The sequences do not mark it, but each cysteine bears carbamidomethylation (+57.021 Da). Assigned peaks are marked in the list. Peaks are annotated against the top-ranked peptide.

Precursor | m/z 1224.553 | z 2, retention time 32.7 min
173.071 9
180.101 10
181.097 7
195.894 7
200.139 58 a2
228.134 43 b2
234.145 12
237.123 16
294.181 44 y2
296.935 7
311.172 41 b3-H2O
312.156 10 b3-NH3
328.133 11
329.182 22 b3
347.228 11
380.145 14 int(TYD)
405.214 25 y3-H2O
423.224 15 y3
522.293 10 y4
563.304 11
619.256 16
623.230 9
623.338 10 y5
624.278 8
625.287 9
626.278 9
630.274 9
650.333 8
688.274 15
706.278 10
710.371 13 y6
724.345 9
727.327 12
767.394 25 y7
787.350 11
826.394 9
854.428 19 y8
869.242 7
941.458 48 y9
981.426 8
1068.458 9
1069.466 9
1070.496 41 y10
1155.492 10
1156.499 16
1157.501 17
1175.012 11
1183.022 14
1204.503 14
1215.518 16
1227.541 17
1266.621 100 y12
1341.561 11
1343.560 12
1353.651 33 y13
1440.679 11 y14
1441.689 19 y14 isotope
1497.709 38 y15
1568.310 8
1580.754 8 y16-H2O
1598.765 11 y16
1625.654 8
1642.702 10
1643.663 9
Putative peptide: NITYDENTGSSPVESSGSTVEFK
Estimated confidence: 99%
PTMs: none; Molecular formula: C103H158N26O43; Calculated mass: 2447.0976 Da

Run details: The biological source of the sample is Flavobacterium johnsoniae UW101. Conditions of this sample: strain: UW101; extract: SDS-PAGE gel bands, trypsin digest. The protease here was trypsin. The measurements were made on Orbitrap Fusion Lumos.